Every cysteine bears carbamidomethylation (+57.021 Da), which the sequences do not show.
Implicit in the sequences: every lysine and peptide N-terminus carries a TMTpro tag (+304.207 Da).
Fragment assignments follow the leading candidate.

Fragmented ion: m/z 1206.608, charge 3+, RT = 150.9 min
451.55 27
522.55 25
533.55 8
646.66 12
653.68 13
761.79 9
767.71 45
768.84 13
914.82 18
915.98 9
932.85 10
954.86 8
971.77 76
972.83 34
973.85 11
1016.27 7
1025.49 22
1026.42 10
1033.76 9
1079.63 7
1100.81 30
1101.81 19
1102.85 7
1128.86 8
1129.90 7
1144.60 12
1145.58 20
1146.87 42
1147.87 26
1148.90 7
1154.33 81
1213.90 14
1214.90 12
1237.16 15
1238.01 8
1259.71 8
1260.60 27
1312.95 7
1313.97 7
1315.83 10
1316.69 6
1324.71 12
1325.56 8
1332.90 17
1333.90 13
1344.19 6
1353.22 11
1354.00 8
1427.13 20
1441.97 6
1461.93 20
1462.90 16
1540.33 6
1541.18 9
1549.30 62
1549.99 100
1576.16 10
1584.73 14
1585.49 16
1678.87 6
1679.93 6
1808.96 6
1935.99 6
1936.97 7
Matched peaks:
- y1, 451.55
- y2, 522.55
- b2, 533.55
- b3, 646.66
- y3, 653.68
- b4, 761.79
- y4, 767.71
- y4 isotope, 768.84
- y5, 914.82
- y5 isotope, 915.98
- b6, 932.85
- y6-NH3, 954.86
- y6, 971.77
- y6 isotope, 972.83
- b16-H2O^2+, 1016.27
- b16^2+, 1025.49
- b7, 1033.76
- y7, 1100.81
- y7 isotope, 1101.81
- b8-H2O, 1128.86
- b8, 1146.87
- b8 isotope, 1147.87
- y8, 1213.90
- y8 isotope, 1214.90
- b20^2+, 1259.71
- y9, 1312.95
- y9 isotope, 1313.97
- b10, 1332.90
- b10 isotope, 1333.90
- y10, 1441.97
- b11, 1461.93
- b11 isotope, 1462.90
- b26^2+, 1584.73
- b13, 1678.87
- b13 isotope, 1679.93
- b15, 1935.99
- b15 isotope, 1936.97
Best match: LDLN[Deamidated]GNTLGEEGCEQLQEVLEGFNMAK
Probability correct: 0.75
Alternative assignments: LDLNGN[Deamidated]TLGEEGCEQLQEVLEGFNMAK [0.10]
From protein: Ran GTPase-activating protein 1 (RANGAP1, P46060)
Position in protein: 326-352
Observed mass: 3616.802 Da

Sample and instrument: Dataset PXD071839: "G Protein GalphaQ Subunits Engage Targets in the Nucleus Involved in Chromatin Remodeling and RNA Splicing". The sample material stems from Homo sapiens. Recorded for this sample: strain: HEK293A; material: cells; extract: streptavidin pulldown of biotinylated proteins; multiplexed conditions: Galphaq(Q209L)-TurboID, Galphaq(wild type)-TurboID, TurboID-CaaX control. Cleaved with trypsin. Fragmentation by CID; spectra measured on Orbitrap Fusion. Fragments were measured at unit resolution, so match them within 0.5 m/z.